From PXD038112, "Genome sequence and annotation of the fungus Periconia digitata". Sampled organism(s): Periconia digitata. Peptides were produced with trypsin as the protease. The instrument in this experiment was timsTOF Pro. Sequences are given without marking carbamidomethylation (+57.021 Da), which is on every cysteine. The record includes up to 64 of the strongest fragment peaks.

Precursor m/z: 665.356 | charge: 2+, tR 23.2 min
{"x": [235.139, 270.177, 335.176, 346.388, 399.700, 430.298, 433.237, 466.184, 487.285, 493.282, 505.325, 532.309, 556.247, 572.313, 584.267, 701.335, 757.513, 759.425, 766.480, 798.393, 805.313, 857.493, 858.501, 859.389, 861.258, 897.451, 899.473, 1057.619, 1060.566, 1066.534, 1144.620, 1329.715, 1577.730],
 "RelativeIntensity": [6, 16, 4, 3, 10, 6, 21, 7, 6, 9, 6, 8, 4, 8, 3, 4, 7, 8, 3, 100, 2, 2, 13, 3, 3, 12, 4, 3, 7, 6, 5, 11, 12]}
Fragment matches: 798.393 -> y7, 433.237 -> b4, 270.177 -> b3, 897.451 -> y8, 399.700 -> y7++, 572.313 -> y5, 532.309 -> b5, 701.335 -> y6
Top candidate: GIVYVPEEQAPK [85%]; else anything else [15%]
Mods: none
Elemental formula: C61H96N14O19
Calculated monoisotopic mass: 1328.6976 Da
Cleavages seen: 5 of 11
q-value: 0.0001
Species: Periconia digitata
Specificity: one end was not made by the enzyme